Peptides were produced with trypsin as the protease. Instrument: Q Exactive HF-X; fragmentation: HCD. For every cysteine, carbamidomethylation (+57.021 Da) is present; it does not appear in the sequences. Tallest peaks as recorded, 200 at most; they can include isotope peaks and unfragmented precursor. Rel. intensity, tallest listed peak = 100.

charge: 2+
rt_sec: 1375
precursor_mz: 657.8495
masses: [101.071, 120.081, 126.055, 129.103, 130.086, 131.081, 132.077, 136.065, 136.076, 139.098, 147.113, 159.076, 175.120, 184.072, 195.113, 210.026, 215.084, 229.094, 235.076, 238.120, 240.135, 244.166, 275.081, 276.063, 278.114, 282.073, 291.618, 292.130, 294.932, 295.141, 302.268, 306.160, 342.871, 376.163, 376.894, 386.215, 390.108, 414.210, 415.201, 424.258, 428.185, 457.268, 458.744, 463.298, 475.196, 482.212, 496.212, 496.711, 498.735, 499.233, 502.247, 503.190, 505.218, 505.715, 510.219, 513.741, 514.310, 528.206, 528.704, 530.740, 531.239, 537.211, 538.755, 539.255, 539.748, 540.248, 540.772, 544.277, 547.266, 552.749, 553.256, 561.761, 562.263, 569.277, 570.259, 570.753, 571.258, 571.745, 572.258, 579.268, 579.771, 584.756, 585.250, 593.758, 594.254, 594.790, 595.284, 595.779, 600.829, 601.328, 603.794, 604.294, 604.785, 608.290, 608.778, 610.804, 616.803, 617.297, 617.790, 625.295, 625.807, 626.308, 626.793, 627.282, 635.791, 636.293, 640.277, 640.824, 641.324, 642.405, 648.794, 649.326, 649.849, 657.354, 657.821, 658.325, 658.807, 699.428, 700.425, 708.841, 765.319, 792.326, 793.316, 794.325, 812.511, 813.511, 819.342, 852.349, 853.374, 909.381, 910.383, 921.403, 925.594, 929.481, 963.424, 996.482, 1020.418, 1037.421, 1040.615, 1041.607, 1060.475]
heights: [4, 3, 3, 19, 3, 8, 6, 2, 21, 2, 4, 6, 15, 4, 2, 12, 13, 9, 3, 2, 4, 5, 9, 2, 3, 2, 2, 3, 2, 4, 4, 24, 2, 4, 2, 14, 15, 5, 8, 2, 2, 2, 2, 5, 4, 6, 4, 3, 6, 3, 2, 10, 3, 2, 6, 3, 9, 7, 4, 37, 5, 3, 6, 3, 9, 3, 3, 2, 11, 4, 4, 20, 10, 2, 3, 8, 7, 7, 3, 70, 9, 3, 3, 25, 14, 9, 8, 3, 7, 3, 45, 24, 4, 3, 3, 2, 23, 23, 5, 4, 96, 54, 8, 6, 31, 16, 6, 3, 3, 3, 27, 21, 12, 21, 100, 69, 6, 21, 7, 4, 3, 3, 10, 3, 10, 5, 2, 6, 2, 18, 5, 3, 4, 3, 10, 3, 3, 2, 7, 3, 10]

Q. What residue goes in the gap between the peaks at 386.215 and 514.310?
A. They sit 128.095 apart, and that matches lysine (K) (residue mass 128.095).

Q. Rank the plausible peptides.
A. NCDLLGKKPNR
Certainty: very strong

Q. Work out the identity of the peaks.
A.
ion	m/z
y1	175.120
y3	386.215
y4	514.310
y5	642.405
y6	699.428
y7	812.511
y8	925.594
y8^2+	463.298
y9	1040.615
y10^2+	600.829
b2	275.081
b3	390.108
b4	503.190
b8	929.481
a4	475.196
y10^2+ isotope	601.328
y6 isotope	700.425
y7 isotope	813.511

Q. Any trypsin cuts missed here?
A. 1, namely after K7.

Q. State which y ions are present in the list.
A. y1, y3, y4, y5, y6, y7, y8, y9 and y10.

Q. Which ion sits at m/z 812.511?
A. The peak at m/z 812.511 is assigned to y7, which represents the last 7 residues (LGKKPNR), charge 1+.

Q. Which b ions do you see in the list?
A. b2, b3, b4 and b8.